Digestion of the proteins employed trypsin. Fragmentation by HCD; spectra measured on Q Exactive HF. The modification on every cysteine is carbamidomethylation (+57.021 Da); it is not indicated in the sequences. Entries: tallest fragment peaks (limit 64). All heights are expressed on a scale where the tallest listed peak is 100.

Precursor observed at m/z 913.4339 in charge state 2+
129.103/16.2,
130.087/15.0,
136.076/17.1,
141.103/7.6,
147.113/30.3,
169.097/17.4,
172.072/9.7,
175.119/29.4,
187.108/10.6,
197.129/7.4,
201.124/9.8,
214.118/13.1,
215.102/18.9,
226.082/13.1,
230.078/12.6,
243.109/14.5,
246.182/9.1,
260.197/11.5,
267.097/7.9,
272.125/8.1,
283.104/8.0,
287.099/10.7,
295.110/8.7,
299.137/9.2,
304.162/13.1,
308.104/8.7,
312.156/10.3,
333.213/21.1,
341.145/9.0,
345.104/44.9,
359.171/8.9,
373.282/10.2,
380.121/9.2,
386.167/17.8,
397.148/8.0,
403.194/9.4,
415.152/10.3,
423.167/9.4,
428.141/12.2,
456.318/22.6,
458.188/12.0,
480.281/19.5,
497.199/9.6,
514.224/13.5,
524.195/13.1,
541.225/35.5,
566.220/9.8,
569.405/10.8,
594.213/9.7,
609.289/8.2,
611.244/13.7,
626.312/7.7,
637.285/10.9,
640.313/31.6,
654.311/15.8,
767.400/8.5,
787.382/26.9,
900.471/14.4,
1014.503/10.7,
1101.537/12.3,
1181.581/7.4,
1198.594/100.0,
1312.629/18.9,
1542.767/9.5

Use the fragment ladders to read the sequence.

Neutral precursor mass: 1824.853 Da, from m/z 913.4339 at charge 2+.

The y ions, taken from the C-terminus, build up from water plus a proton (19.018):
y1 147.113: +128.095 = K
y2 246.182: +99.069 = V
y3 333.213: +87.031 = S
y4 480.281: +147.068 = F
y5 640.313: +160.032 = C(+57.02)
y6 787.382: +147.069 = F
y7 900.471: +113.089 = L/I
y8 1014.503: +114.032 = N
y9 1101.537: +87.034 = S
y10 1198.594: +97.057 = P
y11 1312.629: +114.035 = N
Final y -> MH+: 513.23 = residues not identified by this step

The b ladder begins at 1.007 (a proton) and is read from the N-terminus:
b2 215.102: +214.095 = tentatively D + V, order unknown
b3 272.125: +57.023 = G
b4 386.167: +114.042 = N
b5 514.224: +128.057 = Q

Reading, N- to C-terminus: [214.095]GNQNPSNLFCFSVK (unresolved stretches are given as masses). Read L as L or I.

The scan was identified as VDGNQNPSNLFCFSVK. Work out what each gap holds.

214.095 = VD (calculated 214.095)
Calculated mass 1824.846 Da; observed 1824.853 Da.

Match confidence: almost certain, 99%
Ions assigned: 1198.59 y10 | 640.31 y5 | 147.11 y1 | 787.38 y6 | 333.21 y3 | 480.28 y4 | 1312.63 y11 | 215.10 b2 | 386.17 b4 | 129.10 y1-H2O | 130.09 y1-NH3 | 243.11 int. NQ | 900.47 y7 | 611.24 b6-NH3 | 514.22 b5 | 1101.54 y9 | 287.10 int. DGN | 1014.50 y8 | 187.11 a2 | 172.07 int. GN | 497.20 b5-NH3 | 299.14 int. NPS | 246.18 y2 | 308.10 int. FC | 272.13 b3